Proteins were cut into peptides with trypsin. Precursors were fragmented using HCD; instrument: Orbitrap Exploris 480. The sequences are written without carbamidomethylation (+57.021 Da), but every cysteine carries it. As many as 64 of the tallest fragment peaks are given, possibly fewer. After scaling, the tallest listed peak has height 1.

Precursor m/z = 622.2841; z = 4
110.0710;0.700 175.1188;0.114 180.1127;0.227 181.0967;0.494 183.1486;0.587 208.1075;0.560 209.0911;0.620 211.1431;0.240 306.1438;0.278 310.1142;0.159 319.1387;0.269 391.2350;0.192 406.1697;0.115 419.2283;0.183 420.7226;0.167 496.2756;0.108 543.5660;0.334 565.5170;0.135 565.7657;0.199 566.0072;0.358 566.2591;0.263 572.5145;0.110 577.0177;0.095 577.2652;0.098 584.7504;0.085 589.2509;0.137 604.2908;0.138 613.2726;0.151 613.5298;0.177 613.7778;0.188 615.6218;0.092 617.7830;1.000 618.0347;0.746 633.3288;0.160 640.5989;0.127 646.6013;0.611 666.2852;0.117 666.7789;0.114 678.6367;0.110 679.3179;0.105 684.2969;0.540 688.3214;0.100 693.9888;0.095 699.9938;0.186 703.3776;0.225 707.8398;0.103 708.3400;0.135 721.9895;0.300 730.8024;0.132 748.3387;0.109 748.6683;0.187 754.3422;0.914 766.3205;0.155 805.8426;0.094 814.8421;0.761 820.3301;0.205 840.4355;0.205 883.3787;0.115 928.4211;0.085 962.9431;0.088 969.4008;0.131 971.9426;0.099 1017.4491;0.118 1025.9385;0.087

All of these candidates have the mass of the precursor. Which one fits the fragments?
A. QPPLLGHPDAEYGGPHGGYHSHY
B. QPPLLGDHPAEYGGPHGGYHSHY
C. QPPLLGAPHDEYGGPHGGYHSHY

The peptide is QPPLLGDHPAEYGGPHGGYHSHY (B). Matched b and y ions by option: 13 for A, 17 for B and 12 for C.

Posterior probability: 99%
Labelled peaks:
319.1387  y2+
406.1697  y3+
820.3301  y7+
584.7504  y11++
666.2852  y12++
730.8024  y13++
766.3205  y14++
814.8421  y15++
543.5660  y15+++
883.3787  y16++
589.2509  y16+++
969.4008  y18++
646.6013  y18+++
1025.9385  y19++
684.2969  y19+++
721.9895  y20+++
754.3422  y21+++
566.0072  y21++++
805.8426  y15-H2O++
208.1075  b2-H2O+
209.0911  b2-NH3+
306.1438  b3-NH3+
419.2283  b4-NH3+
703.3776  b7-H2O+
840.4355  b8-H2O+
420.7226  b8-H2O++
707.8398  b14-H2O++
708.3400  b14-NH3++
617.7830  precursor-H2O++++
618.0347  precursor-NH3++++
183.1486  internal-PL-CO
211.1431  internal-PL
310.1142  internal-GDH
496.2756  internal-PLLGD
110.0710  H immonium
566.2591  y21++++ isotope